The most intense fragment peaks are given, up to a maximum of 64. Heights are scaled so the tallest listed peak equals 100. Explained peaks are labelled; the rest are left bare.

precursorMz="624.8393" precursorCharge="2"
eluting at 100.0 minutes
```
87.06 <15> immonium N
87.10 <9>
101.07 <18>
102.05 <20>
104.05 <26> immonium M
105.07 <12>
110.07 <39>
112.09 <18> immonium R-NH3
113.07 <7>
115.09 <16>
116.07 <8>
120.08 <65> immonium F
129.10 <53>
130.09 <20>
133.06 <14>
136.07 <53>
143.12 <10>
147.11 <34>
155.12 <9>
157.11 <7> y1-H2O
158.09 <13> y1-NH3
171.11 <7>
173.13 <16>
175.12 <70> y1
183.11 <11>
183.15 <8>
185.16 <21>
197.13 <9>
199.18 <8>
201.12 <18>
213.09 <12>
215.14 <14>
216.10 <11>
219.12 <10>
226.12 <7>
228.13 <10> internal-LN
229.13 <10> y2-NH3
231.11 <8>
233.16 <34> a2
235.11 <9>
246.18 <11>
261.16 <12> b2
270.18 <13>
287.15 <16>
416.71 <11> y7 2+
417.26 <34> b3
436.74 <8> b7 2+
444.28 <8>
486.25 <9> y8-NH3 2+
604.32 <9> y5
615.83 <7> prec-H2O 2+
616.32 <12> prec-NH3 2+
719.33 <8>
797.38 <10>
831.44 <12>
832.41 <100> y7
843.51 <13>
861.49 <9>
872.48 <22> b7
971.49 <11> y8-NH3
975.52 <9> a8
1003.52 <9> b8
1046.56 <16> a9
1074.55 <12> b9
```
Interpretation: LFRPMLNMAR, 99%
Mods: none; Chemical formula: C55H93N17O12S2; Explained intensity: 48%; Organism: Sparus aurata; Measured neutral mass: 1247.664 Da; Order not shown by the fragments: L1-F2, P4-M5, L6-N7

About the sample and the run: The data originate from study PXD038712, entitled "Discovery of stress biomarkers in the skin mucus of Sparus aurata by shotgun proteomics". The sample comes from Sparus aurata. Digestion enzyme: trypsin. The peptides were measured on Q Exactive.